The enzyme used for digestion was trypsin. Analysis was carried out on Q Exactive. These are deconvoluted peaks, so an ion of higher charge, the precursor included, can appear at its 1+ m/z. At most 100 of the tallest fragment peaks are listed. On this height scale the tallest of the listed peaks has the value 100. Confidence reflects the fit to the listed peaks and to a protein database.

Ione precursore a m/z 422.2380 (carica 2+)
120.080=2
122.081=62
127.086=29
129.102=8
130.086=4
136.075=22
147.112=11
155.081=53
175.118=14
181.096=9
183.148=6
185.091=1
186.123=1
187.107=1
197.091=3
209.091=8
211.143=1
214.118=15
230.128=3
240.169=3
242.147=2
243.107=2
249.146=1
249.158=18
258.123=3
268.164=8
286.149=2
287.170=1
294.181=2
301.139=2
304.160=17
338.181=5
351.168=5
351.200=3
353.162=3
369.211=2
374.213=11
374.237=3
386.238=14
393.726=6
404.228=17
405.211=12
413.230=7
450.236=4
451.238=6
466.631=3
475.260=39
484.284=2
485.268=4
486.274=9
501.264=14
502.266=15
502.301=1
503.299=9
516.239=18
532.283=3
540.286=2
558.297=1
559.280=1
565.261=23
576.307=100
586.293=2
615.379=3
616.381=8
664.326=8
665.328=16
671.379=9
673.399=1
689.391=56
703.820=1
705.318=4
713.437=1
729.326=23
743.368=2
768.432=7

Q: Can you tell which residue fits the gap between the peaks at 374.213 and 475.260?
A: The gap amounts to 101.047; the matching residue is threonine (T) at residue mass 101.048.

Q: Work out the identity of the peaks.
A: y1 = 175.118; y3 = 374.213; y4 = 475.260; y5 = 576.307; y6 = 689.391; y7²⁺ = 393.726; b2 = 155.081; b3 = 268.164; b4 = 369.211; y2-NH3 = 286.149; y5-H2O = 558.297; y5-NH3 = 559.280; y6-H2O = 671.379; y7-H2O = 768.432; b4-H2O = 351.200; a2 = 127.086; a3 = 240.169; parent-H2O²⁺ = 413.230; PL-CO internal = 183.148; PL internal = 211.143

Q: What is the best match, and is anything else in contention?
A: GPLTTAQR
Estimated probability: 0.99

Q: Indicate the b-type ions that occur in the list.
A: b2, b3 and b4.

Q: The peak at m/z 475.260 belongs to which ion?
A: The m/z 475.260 peak is y4, meaning the last 4 residues (TAQR), charge 1+.

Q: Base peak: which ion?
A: Ion: y5. m/z: 576.307. Corresponds to the last 5 residues (TTAQR), charge 1+.